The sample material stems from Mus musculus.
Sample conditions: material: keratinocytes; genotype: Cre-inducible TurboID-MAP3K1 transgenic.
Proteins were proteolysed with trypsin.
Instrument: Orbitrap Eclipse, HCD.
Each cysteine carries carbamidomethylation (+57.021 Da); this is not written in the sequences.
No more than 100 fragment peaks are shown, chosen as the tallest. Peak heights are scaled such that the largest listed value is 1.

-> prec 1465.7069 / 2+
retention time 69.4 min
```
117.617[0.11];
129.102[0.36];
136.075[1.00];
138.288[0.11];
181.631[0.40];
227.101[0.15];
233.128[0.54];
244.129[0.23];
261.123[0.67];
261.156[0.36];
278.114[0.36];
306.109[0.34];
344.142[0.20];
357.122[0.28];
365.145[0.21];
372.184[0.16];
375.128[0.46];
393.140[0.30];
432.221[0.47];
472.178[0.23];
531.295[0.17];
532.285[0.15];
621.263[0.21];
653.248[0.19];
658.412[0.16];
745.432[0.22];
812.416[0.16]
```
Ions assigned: 261.156 (y2); 432.221 (y4); 531.295 (y5); 745.432 (y7); 306.109 (b2); 393.140 (b3); 653.248 (b5); 129.102 (y1-18); 244.129 (y2-17); 375.128 (b3-18); 472.178 (b4-18); 278.114 (a2); 365.145 (a3); 233.128 (internal PY-28); 261.123 (internal PY); 136.075 (immonium Y)
Peptide call: (fo)-NYSPYYNTIDDLKDQIVDLTVGNNK (speculative, 35%)